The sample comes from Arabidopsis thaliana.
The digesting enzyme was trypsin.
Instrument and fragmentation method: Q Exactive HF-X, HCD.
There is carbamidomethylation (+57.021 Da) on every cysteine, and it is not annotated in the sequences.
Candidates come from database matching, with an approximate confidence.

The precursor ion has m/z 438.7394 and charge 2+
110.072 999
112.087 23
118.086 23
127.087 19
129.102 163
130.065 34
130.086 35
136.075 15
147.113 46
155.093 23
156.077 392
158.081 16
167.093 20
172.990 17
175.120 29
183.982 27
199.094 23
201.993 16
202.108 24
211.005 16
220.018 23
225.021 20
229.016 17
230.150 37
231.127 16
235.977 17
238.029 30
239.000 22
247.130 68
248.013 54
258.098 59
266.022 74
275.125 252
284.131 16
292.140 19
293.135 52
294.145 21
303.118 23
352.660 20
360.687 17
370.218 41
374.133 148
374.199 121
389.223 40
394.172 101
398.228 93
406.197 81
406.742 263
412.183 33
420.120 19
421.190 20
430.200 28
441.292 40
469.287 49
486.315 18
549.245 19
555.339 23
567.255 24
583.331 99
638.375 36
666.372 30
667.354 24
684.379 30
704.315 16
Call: RVNVNM[Oxidation]K
ID confidence: probable
Other candidates: none
Modified residues: oxidation on M6 | Share of listed intensity explained: 20% | Bond coverage: 5 of 6 | Observed mass: 875.464 Da
Peak assignments: R-NH3 immonium 112.087, y_1-H2O 129.102, y_1-NH3 130.086, y_1 147.113, y_2-CH4SO 230.150, y_2 294.145, y_6++ 360.687, b_3 370.218, parent-CH4SO++ 406.742, a_4 441.292, b_4 469.287, b_5 583.331